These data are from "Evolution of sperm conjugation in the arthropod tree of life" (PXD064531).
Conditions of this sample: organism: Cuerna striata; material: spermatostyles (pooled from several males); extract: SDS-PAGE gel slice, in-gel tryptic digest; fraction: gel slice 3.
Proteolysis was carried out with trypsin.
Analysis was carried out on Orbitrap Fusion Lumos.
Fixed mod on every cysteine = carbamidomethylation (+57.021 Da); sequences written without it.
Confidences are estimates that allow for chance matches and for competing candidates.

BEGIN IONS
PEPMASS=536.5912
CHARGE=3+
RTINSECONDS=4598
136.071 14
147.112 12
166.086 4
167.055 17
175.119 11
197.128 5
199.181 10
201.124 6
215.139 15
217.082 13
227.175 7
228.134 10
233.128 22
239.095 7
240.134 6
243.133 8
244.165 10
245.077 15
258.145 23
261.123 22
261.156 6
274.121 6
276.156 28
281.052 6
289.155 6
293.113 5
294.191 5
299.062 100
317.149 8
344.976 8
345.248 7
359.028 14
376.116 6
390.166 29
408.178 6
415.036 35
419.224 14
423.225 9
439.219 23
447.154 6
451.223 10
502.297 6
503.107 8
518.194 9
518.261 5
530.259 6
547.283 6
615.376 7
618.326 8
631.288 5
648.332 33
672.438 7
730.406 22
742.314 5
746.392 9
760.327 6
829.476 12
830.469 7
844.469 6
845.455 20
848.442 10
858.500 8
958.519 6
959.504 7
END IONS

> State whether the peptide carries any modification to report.
Nope.

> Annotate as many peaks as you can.
147.11,y(1)
261.16,y(2)
419.22,y(4)
547.28,y(5)
648.33,y(6)
848.44,y(8)
245.08,b(2)
376.12,b(3)
447.15,b(4)
518.19,b(5)
760.33,b(7)
530.26,y(5)-NH3
742.31,b(7)-H2O
217.08,a(2)

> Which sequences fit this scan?
DEMAALETVTQGTNK [very high]